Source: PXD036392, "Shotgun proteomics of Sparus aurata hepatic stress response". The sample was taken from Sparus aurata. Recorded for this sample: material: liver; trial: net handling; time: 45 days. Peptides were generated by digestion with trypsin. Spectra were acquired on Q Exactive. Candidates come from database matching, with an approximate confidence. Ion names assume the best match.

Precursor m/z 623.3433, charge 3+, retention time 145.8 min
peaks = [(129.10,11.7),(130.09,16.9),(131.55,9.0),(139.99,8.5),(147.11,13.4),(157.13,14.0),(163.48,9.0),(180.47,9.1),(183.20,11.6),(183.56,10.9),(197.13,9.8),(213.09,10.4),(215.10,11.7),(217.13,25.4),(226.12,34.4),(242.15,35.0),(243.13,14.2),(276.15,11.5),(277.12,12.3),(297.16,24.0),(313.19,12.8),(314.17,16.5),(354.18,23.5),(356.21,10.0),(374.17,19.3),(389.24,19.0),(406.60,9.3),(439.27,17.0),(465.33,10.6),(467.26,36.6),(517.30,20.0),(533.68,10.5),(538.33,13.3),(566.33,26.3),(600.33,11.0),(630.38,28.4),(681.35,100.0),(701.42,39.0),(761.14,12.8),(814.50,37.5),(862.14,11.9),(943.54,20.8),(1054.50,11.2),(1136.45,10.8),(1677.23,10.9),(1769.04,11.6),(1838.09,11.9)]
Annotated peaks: 147.11 is y1 +K; 276.15 is y2 +E; 389.24 is y3 +L; 517.30 is y4 +Q; 630.38 is y5 +L; 701.42 is y6 +A; 814.50 is y7 +L; 943.54 is y8 +E; 226.12 is b2 +PQ; 297.16 is b3 +A; 354.18 is b4 +G; 467.26 is b5 +I; 566.33 is b6 +V; 681.35 is b7 +D; 129.10 is y1-18; 130.09 is y1-17; 439.27 is a5; 538.33 is a6; 213.09 is int(DP); 215.10 is int(VD); 242.15 is int(LQ); 243.13 is int(EL); 277.12 is int(FE); 313.19 is int(ALQ); 314.17 is int(ELA); 374.17 is int(PFE)
Peptide candidates:
1. PQAGIVDPFELALQLEK [99%]
PTMs: none | Calculated monoisotopic mass: 1867.0091 Da | Explained intensity: 72% | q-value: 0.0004